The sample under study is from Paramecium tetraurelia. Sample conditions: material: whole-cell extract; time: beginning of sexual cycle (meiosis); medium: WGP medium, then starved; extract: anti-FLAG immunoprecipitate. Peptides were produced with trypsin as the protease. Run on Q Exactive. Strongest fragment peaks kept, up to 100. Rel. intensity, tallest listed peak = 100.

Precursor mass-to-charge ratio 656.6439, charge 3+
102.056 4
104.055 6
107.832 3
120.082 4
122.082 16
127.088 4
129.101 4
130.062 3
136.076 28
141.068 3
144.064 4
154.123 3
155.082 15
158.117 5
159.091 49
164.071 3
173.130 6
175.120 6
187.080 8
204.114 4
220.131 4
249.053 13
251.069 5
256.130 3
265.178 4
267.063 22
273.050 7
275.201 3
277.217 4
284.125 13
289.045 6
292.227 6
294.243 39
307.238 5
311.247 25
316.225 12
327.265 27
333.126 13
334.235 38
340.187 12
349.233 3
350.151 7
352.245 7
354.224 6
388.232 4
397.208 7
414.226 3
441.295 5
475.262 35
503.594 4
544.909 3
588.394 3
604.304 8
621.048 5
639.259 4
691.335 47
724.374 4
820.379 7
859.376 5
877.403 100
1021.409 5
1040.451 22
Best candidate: GPELLTM(+15.99)WFGESESNVR, 0.75; or GPELLTMW(+15.99)FGESESNVR, 0.25
Explained peaks (first sequence): 102.056 = imm(E); 104.055 = imm(M); 120.082 = imm(F); 127.088 = a2; 155.082 = b2; 159.091 = imm(W); 175.120 = y1; 256.130 = a3; 284.125 = b3; 340.187 = int(PEL); 388.232 = y3; 397.208 = b4; 475.262 = y4; 604.304 = y5; 691.335 = y6; 820.379 = y7; 877.403 = y8